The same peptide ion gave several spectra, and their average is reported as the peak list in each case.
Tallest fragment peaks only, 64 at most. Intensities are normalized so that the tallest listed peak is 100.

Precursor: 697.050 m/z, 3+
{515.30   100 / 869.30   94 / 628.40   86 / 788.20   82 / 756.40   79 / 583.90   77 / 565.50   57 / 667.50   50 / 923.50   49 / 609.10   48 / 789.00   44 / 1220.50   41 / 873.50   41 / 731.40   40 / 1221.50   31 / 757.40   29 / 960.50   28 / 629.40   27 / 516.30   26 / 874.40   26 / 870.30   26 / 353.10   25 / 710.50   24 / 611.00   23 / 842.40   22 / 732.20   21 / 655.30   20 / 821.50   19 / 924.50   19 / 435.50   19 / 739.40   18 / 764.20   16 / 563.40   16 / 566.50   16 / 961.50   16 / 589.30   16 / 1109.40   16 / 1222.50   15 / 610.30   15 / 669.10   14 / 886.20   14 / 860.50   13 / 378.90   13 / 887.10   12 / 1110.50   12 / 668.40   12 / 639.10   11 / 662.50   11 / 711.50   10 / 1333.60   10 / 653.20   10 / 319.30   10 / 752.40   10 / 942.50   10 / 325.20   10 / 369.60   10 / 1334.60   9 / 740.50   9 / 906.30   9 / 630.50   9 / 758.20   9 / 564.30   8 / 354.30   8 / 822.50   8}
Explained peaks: 319.30 [y(3)], 515.30 [y(5)], 628.40 [y(6)], 756.40 [y(7)], 378.90 [y(7)²⁺], 435.50 [y(8)²⁺], 565.50 [y(10)²⁺], 609.10 [y(11)²⁺], 764.20 [y(13)²⁺], 353.10 [b(4)], 563.40 [b(6)], 710.50 [b(7)], 873.50 [b(8)], 960.50 [b(9)], 1220.50 [b(11)], 611.00 [b(11)²⁺], 1333.60 [b(12)], 667.50 [b(12)²⁺], 731.40 [b(13)²⁺], 788.20 [b(14)²⁺], 886.20 [b(16)²⁺], 739.40 [y(7)-NH3], 942.50 [b(9)-H2O], 325.20 [a(4)], 869.30 [y(8) or y(15)²⁺], 354.30 [b(4) iso1], 516.30 [y(5) iso1], 629.40 [y(6) iso1], 711.50 [b(7) iso1], 740.50 [y(7)-NH3 iso1], 757.40 [y(7) iso1], 874.40 [b(8) iso1], 961.50 [b(9) iso1], 1221.50 [b(11) iso1], 1334.60 [b(12) iso1]
Proposed sequence: VGPVPIFYSPYLQLPVGDK (confidence 99%)
Modified residues: none; Formula: C102H153N21O26; Matched intensity: 68%; Bonds covered: 10 of 18; Protein: LPS-assembly protein LptD (lptD, P31554); Taxon: Escherichia coli; Residues the ladder does not order: V1-V4, P5-I6, P10-Y11, P15-V16, G17-K19

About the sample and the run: This one is from Escherichia coli. Ions fragmented via CID. MS2 resolution: low (0.5 m/z tolerance).